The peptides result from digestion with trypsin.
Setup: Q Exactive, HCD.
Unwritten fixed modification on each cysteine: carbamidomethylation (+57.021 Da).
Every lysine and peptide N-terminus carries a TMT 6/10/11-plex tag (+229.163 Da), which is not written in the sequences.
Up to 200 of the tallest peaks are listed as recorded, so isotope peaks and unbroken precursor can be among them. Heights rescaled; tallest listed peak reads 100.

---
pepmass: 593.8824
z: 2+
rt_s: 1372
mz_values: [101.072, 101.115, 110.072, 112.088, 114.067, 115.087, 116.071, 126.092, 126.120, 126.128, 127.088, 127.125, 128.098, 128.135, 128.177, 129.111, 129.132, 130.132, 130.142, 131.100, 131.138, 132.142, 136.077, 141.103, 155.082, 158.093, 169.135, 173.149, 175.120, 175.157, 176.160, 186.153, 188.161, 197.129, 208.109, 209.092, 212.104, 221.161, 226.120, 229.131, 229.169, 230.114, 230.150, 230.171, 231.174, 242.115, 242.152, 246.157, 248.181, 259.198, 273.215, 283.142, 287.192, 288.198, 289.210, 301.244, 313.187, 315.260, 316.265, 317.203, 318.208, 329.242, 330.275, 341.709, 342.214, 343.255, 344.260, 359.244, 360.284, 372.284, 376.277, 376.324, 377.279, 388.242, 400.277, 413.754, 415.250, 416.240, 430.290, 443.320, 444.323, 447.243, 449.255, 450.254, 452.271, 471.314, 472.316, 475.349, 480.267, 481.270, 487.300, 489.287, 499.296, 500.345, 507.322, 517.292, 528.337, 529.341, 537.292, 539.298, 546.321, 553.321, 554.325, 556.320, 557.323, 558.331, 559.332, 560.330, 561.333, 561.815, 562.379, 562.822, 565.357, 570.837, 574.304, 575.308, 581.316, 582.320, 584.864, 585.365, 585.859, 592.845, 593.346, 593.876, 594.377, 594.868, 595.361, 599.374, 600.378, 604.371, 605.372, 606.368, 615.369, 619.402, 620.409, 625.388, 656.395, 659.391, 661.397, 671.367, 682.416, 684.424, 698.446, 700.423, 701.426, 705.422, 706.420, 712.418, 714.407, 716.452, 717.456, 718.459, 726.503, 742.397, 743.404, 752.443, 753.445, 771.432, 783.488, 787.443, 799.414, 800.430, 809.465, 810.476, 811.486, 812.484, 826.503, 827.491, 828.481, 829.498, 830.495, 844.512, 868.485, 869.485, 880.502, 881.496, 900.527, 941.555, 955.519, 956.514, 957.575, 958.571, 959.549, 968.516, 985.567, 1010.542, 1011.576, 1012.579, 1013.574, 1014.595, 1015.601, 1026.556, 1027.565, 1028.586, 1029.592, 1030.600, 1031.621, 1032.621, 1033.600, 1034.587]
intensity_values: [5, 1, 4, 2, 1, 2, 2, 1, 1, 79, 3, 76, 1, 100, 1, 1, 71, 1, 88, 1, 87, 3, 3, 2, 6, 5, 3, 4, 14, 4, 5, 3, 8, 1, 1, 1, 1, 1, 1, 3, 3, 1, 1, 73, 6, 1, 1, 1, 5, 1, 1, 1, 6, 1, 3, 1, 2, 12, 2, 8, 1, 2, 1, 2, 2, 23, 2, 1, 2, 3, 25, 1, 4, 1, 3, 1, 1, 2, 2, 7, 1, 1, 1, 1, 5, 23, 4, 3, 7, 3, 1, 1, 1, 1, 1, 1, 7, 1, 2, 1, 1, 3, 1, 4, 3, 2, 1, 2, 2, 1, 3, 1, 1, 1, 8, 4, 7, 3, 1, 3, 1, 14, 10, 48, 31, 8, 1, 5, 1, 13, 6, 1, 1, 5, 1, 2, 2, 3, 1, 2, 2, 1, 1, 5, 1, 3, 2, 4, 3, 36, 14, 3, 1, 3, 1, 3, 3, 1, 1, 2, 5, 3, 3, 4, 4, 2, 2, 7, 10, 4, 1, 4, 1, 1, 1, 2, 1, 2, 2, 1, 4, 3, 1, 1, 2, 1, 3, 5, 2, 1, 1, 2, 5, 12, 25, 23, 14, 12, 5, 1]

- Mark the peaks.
  y1+ +K 376.28, y2+ +V 475.35, y3+ +S 562.38, y4+ +G 619.40, y5+ +P 716.45, y6+ +Q 844.51, b1+ +L 343.26, b2+ +Q 471.31, b4+ +PG 625.39, b5+ +S 712.42, y5-H2O+ 698.45, y6-H2O+ 826.50, y6-NH3+ 827.49, y6-H2O++ 413.75, a1+ 315.26, a2+ 443.32, a5+ 684.42, precursor-NH3++ 585.37, internal PGS 242.12, internal QPG 283.14, imm. Q 101.07, whole tag 230.17, reporter 126.12, reporter 126.13, reporter 127.13, reporter 128.14, reporter 129.13, reporter 130.13, reporter 130.14, reporter 131.14, reporter isotope 132.14, whole tag isotope 231.17, a1+ isotope 316.27, b1+ isotope 344.26, y1+ isotope 377.28, a2+ isotope 444.32, b2+ isotope 472.32, y4+ isotope 620.41, y5+ isotope 717.46, y5+ 2nd isotope 718.46

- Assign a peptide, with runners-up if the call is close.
  1) LQPGSVK	99%
Probable co-eluting peptide: GLQATQLAR/2 at m/z 593.86, with y1+ 175.12, y2+ 246.16, y3+ 359.24, b2+ 400.28, y4+ 487.30, b3+ 528.34, b4+ 599.37, b5+ 700.42, y7+ 787.44, b6+ 828.48, y8+ 900.53